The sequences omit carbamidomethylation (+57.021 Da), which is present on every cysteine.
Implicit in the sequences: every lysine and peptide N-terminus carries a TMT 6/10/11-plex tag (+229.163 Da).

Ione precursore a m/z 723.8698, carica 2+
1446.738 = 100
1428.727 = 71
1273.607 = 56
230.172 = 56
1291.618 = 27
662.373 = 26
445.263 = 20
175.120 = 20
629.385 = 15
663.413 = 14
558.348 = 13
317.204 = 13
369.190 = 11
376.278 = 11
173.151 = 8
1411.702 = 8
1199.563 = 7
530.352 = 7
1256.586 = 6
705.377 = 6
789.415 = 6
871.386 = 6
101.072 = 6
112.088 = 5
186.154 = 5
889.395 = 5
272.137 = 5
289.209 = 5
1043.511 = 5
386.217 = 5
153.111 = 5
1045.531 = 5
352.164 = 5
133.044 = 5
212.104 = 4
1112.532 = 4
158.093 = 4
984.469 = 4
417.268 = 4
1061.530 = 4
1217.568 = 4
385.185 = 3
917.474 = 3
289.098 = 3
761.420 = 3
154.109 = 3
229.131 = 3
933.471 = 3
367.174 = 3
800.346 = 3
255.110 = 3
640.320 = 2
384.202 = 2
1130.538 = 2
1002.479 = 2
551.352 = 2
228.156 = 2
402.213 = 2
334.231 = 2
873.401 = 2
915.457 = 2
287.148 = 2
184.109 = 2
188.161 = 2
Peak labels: 1446.738 = prec; 230.172 = cleaved tag; 445.263 = b2; 175.120 = y1; 629.385 = b4; 558.348 = b3; 317.204 = b1; 530.352 = a3; 789.415 = b5; 101.072 = Q immonium; 112.088 = R-17 immonium; 889.395 = y7; 272.137 = y2-17; 289.209 = a1; 1045.531 = b7; 133.044 = C(cam) immonium; 158.093 = y1-17; 417.268 = a2; 385.185 = y3-17; 917.474 = b6; 761.420 = a5; 384.202 = y3-18; 1130.538 = y9; 1002.479 = y8; 402.213 = y3
Leading candidate: SQIACQQP(ox)NR (more likely than not, 65%); another sequence or form (less likely, 35%)
Neutral mass: 1445.725 Da

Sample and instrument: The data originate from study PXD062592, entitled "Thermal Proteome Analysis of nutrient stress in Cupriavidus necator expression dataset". The biological source of the sample is Cupriavidus necator H16. Conditions of this sample: strain: H16; material: cells. Digest: trypsin. Measurements were performed with Q Exactive as the instrument. Peaks come from MaxQuant's processed lists, in which most multiply charged fragments are given as 1+.